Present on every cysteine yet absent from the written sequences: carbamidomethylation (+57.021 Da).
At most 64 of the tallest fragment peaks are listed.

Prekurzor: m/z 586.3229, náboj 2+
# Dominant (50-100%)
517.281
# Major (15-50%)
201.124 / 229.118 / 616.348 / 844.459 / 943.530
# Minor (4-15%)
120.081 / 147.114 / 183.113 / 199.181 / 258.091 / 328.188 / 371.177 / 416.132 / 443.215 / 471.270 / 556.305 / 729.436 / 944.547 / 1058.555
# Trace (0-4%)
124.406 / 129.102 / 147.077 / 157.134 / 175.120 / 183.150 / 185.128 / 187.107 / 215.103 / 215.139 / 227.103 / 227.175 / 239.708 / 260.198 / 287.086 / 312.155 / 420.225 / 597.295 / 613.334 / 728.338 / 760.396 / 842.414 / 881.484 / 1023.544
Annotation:
y_1-H2O	129.102
y_1	147.114
internal DV-CO	187.107
a_2	201.124
internal DV	215.103
b_2	229.118
internal PC	258.091
y_2	260.198
b_3	328.188
internal PCL	371.177
y_3	420.225
b_4	443.215
y_4	517.281
b_5	556.305
y_5	616.348
y_6	729.436
y_7	844.459
y_8	943.530
y_9	1058.555
Interpretation: LDVDLVPCLK
Confidence in the match: 0.99
PTMs: only the fixed ones
Chemical formula: C52H90N12O16S
Backbone bonds with an ion: 9 of 9
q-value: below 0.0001
Residues whose order the peaks leave open: none

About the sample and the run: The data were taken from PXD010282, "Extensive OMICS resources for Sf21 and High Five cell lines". The study covers Spodoptera frugiperda and Trichoplusia ni. Experimental condition: strain: High Five; material: cells; extract: tryptic peptides, high pH reversed-phase prefractionated; method: MaxQuant Andromeda peak list, HCD FTMS. The peptides result from digestion with trypsin. The software merged each recognised isotope cluster into one peak at charge 1.